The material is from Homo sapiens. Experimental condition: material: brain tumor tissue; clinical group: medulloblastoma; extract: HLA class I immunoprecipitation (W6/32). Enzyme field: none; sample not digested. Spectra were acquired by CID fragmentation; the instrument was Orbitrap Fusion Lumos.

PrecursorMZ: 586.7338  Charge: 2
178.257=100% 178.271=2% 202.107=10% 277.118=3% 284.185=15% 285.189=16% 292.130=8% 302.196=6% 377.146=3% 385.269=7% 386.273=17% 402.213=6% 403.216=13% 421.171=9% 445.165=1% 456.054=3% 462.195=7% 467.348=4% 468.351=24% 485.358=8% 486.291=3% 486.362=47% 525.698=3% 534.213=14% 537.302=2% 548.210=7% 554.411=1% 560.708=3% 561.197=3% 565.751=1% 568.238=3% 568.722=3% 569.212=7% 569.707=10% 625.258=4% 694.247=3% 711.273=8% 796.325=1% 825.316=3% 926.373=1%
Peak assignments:
m/z 462.195: y4
m/z 625.258: y5 +Y
m/z 796.325: y7 +GN
m/z 377.146: b3 +NDF
m/z 548.210: b5 +GN
m/z 711.273: b6 +Y
m/z 825.316: b7 +N
m/z 445.165: y4-NH3
m/z 926.373: y8-NH3
m/z 694.247: b6-NH3
First choice: NDFGNYNNQS - probable, 90%
PTMs: none
Molecular formula: C48H65N15O20
Calculated mass: 1171.4530 Da
Mass error: +0.0 ppm
Bond coverage: 4 of 9
Precursor neutral mass: 1171.453 Da
Residues whose order the peaks leave open: N1-F3, G4-N5, N8-S10